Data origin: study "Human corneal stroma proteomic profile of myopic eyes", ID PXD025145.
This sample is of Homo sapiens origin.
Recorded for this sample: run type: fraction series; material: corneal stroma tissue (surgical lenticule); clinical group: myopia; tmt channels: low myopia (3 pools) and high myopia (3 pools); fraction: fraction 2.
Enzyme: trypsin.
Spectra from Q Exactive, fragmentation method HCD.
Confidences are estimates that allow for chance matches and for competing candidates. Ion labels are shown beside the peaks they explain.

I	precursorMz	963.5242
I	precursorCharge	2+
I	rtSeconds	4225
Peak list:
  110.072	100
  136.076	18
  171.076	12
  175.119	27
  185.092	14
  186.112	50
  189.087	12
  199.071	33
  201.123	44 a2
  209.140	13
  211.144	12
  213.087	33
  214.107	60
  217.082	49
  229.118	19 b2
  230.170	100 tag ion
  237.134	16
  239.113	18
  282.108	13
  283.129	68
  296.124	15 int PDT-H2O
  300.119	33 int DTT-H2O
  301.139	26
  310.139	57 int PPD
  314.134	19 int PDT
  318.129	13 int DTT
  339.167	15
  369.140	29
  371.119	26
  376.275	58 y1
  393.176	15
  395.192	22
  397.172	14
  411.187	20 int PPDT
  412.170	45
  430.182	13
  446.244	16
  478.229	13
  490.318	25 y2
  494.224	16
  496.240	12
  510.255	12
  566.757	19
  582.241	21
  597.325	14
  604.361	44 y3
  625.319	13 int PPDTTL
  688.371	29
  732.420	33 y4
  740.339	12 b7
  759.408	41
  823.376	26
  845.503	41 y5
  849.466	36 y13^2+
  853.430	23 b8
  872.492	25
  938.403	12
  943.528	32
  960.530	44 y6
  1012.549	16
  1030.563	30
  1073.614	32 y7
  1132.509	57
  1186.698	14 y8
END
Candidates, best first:
- DLPPDTTLLDLQNNK(+229.16)	0.99
Modifications: a TMT 6/10/11-plex tag on K15
Monoisotopic mass: 1925.0309 Da
Explained intensity: 38%
Backbone bonds with an ion: 9 of 14
Organism: Homo sapiens
Order not fixed by the main ion series: D1-L2, P3-T7